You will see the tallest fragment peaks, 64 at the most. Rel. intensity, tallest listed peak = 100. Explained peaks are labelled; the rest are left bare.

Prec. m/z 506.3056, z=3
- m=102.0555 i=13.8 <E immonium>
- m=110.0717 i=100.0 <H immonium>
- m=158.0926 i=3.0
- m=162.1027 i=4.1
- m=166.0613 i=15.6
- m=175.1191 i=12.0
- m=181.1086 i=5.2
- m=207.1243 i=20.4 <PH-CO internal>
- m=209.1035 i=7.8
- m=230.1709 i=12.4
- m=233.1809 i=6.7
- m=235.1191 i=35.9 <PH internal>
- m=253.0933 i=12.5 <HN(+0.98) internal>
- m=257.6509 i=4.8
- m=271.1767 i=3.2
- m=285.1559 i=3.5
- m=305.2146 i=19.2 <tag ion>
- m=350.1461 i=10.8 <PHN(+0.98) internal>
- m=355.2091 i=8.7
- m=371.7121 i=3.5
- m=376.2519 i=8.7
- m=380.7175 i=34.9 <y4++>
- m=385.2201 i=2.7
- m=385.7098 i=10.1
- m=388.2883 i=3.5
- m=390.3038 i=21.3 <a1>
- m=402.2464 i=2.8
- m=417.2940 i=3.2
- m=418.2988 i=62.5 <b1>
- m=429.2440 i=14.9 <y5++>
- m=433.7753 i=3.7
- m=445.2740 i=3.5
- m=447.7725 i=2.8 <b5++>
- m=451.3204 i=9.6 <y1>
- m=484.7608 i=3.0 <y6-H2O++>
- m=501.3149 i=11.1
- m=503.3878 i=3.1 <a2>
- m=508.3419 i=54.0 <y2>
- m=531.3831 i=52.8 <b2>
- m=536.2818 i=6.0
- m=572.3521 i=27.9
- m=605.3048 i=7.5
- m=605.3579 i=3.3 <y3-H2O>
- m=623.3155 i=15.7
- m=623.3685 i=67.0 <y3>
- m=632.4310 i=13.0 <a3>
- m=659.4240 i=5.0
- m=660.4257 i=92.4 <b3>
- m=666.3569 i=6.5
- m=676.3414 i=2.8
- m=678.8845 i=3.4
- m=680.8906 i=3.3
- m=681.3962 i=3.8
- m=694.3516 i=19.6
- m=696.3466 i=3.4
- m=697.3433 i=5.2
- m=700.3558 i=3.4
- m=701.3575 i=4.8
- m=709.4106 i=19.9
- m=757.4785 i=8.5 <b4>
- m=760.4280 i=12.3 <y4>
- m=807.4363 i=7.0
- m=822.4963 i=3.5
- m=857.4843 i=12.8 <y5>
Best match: (+304.21)-ILEPHN(+0.98)GK(+304.21) (0.99)
PTMs: a TMTpro tag on the N-terminus, deamidation on N6 and a TMTpro tag on K8 | Chemical formula: C56[13C]14H115N13[15N]4O19 | Monoisotopic mass: 1515.8906 Da | Precursor mass error: +2.9 ppm | Cleavages seen: 7 of 7 | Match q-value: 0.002 | Source protein: Tyrosine-protein phosphatase non-receptor type 1 (PTPN1, P18031) | Observed mass: 1515.895 Da | Residues whose order the peaks leave open: none

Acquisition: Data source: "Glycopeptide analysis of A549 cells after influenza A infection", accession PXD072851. Host proteins cross-linked to influenza A haemagglutinin were knocked down by siRNA in A549 cells, and the effect on the host proteome and on haemagglutinin glycosylation after infection was measured. Full proteome and glycopeptide-enriched samples were TMT-labelled, pooled and pre-fractionated before LC-MS/MS; these runs are full-proteome fractions of one TMT set. The digesting enzyme was trypsin. Frag. method: HCD.